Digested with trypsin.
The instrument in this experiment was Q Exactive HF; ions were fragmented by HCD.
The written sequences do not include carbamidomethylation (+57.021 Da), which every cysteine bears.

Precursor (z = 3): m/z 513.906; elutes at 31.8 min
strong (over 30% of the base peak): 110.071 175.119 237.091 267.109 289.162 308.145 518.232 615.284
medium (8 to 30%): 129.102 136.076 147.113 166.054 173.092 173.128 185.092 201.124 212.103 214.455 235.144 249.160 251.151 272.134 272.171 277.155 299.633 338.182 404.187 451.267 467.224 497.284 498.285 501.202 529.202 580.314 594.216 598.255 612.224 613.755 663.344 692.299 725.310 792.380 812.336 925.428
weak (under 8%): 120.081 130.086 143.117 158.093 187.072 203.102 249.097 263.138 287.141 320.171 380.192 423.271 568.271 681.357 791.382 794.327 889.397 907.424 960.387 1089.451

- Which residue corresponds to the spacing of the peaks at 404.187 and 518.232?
  The separation is 114.045, consistent with asparagine (N) at residue mass 114.043.

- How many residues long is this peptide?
  Peptide length = 13 residues.

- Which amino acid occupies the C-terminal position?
  Arginine (R)

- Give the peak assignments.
  * 175.119 = y1 +R
* 289.162 = y2 +N
* 404.187 = y3 +D
* 518.232 = y4 +N
* 615.284 = y5 +P
* 308.145 = y5++
* 1089.451 = y9
* 613.755 = y10++ +H
* 201.124 = b2 +LS
* 451.267 = b4 +IH
* 580.314 = b5 +E
* 681.357 = b6 +T
* 925.428 = b8 +ED
* 158.093 = y1-NH3
* 272.134 = y2-NH3
* 501.202 = y4-NH3
* 598.255 = y5-NH3
* 299.633 = y5-NH3++
* 663.344 = b6-H2O
* 907.424 = b8-H2O
* 173.128 = a2
* 423.271 = a4
* 212.103 = internal PN
* 249.097 = internal HE-H2O
* 251.151 = internal IH
* 267.109 = internal HE
* 320.171 = internal SIH-H2O
* 338.182 = internal SIH
* 380.192 = internal IHE
* 467.224 = internal SIHE
* 110.071 = imm H

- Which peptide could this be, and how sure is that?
  LSIHETEDPNDNR (confidence 99%)

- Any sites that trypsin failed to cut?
  None were missed.

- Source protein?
  Sodium/potassium-transporting ATPase subunit alpha-3 (Atp1a3, Q6PIC6, Mus musculus), residues 480 to 492; number of other genes with the same peptide: 1.

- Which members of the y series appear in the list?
  y1, y2, y3, y4, y5, y9 and y10.